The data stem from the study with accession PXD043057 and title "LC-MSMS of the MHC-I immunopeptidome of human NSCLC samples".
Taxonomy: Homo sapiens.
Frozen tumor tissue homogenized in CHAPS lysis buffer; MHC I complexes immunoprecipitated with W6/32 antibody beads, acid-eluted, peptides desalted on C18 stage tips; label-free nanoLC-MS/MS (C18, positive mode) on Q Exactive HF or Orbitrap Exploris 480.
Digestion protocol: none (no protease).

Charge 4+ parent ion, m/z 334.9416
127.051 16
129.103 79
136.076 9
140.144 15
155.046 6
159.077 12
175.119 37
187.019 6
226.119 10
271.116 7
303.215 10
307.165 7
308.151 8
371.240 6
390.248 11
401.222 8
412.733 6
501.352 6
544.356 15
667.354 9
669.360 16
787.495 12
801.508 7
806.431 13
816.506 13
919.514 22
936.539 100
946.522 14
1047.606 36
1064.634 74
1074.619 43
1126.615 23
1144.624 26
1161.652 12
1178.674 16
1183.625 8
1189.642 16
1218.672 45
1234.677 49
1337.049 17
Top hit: TGNKIRYNSKR - 99%
PTMs: none; Elemental formula: C56H97N21O17; Theoretical neutral mass: 1335.7371 Da; Mass error: +0.1 ppm; Explained intensity: 51%; Bonds covered: 7 of 10; Precursor neutral mass: 1335.737 Da
Assignments: 175.12: y1, 303.22: y2, 390.25: y3, 667.35: y5, 936.54: y7, 1064.63: y8, 1178.67: y9, 159.08: b2, 806.43: y6-NH3, 919.51: y7-NH3, 1047.61: y8-NH3, 1161.65: y9-NH3, 1218.67: y10-NH3, 1144.62: b10-H2O, 136.08: imm Y